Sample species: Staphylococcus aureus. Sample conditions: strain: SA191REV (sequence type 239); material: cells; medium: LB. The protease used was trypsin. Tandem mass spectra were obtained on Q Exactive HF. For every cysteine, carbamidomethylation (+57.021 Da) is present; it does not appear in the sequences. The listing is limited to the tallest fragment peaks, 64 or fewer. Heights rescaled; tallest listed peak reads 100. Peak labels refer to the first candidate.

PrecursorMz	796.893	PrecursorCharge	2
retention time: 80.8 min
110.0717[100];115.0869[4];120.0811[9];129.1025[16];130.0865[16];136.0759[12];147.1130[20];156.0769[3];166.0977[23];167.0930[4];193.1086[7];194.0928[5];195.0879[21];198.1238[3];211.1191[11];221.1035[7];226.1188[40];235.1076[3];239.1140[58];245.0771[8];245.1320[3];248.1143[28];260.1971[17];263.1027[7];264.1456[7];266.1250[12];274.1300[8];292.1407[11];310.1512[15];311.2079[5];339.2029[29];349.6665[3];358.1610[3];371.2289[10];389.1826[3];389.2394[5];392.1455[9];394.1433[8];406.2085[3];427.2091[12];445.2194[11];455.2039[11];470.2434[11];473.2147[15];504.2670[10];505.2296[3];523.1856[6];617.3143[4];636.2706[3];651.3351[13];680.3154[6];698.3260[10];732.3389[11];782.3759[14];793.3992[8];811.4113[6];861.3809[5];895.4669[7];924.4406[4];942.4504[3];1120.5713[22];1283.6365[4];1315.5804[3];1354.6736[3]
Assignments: y1+ +K = 147.1130, y2+ +L = 260.1971, y3+ +E = 389.2394, y4+ +D = 504.2670, y5+ +F = 651.3351, b9+ = 942.4504, y1-H2O+ = 129.1025, y1-NH3+ = 130.0865, y3-H2O+ = 371.2289, b9-H2O+ = 924.4406, b12-H2O+ = 1315.5804, Imm-F = 120.0811
Proposed sequence: DPLDETISAFDELK, fair, 75%; or other, speculative, 25%
Neutral mass: 1591.771 Da